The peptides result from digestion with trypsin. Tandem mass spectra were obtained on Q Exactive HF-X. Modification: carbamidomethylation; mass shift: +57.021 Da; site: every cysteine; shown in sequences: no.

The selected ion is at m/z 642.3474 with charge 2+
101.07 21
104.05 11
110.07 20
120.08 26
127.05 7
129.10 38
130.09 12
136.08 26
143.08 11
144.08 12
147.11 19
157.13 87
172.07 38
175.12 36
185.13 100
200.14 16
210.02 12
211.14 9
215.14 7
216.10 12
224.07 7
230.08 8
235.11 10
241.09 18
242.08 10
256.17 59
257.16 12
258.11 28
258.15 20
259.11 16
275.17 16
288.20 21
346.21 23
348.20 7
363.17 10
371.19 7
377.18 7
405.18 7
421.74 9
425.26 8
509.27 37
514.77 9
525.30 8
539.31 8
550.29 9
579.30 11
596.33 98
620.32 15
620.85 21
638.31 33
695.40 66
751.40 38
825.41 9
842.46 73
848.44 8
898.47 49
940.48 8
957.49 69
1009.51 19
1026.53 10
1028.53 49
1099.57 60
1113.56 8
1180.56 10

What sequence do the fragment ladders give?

Neutral precursor mass: 1282.680 Da, from m/z 642.3474 at charge 2+.

Series: y; read from: C-terminus; start: water plus a proton (19.018):
y1 175.12: +156.10 = R
y2 288.20: +113.08 = L/I
y3 425.26: +137.06 = H
y4 539.31: +114.05 = N
y5 596.33: +57.02 = G
y6 695.40: +99.07 = V
y7 842.46: +147.06 = F
y8 957.49: +115.03 = D
y9 1028.53: +71.04 = A
y10 1099.57: +71.04 = A
From the last y ion to the whole peptide (MH+): 184.12 = maybe A + L/I; order not shown

b ions read from the N-terminal end; the starting point is a proton (1.007):
b2 185.13: +184.12 = maybe A + L/I; order not shown
b3 256.17: +71.04 = A

What the steps support is <gap 184.12>AADFVGNHLR; they leave the rest open. Read L as L or I.

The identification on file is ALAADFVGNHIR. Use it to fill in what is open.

184.12 = AL (calculated 184.121)
Whole peptide: calculated 1282.678 Da, measured 1282.680.

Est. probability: 0.99
Ion assignments: 185.13 [b2], 596.33 [y5], 157.13 [a2], 842.46 [y7], 957.49 [y8], 695.40 [y6], 1099.57 [y10], 256.17 [b3], 1028.53 [y9], 172.07 [int(GN)], 175.12 [y1], 258.11 [int(AAD)], 120.08 [immonium F], 288.20 [y2], 110.07 [immonium H], 144.08 [int(GN-CO)], 143.08 [int(AA)], 579.30 [y5-NH3], 550.29 [y10(2+)], 514.77 [y9(2+)], 421.74 [y7(2+)], 539.31 [y4], 425.26 [y3], 405.18 [int(AADF)], 371.19 [int(LAAD)], 348.20 [y6(2+)]